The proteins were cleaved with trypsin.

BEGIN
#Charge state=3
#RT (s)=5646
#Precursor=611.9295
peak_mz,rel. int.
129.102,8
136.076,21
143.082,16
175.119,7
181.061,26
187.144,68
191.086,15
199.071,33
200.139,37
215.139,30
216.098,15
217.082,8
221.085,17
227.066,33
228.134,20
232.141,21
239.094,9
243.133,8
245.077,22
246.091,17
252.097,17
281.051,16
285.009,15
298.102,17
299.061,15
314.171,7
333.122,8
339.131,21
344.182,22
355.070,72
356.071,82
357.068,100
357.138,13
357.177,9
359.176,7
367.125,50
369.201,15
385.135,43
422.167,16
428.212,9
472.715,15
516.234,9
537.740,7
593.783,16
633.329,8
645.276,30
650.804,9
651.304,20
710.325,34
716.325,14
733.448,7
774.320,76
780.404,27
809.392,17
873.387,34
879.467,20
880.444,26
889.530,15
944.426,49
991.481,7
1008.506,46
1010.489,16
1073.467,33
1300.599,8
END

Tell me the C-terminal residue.
R, arginine.

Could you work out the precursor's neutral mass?
The m/z less the proton mass (1.00728), all multiplied by 3, is 1832.767 Da.

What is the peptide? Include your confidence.
EDASMNLEAVEEM(+15.99)HGR - 99%

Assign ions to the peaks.
774.320 y6, 944.426 y8, 385.135 b4-H2O, 710.325 y6-CH4SO, 873.387 y7, 1073.467 y9, 227.066 b2-H2O, 645.276 y5, 245.077 b2, 232.141 y2, 809.392 y7-CH4SO, 298.102 b3-H2O, 593.783 y10²⁺, 369.201 y3, 472.715 y8²⁺, 716.325 y12²⁺, 516.234 y4, 428.212 internal NLEA, 650.804 y11²⁺, 357.177 internal NLE, 1300.599 y11, 217.082 a2, 333.122 internal SMN, 314.171 internal LEA, 359.176 internal MNL, 175.119 y1

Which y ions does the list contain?
y1, y2, y3, y4, y5, y6, y7, y8, y9, y10, y11 and y12.

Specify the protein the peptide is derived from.
Urease accessory protein UreG (ureG, Q09066, Helicobacter pylori), residues 73 to 88.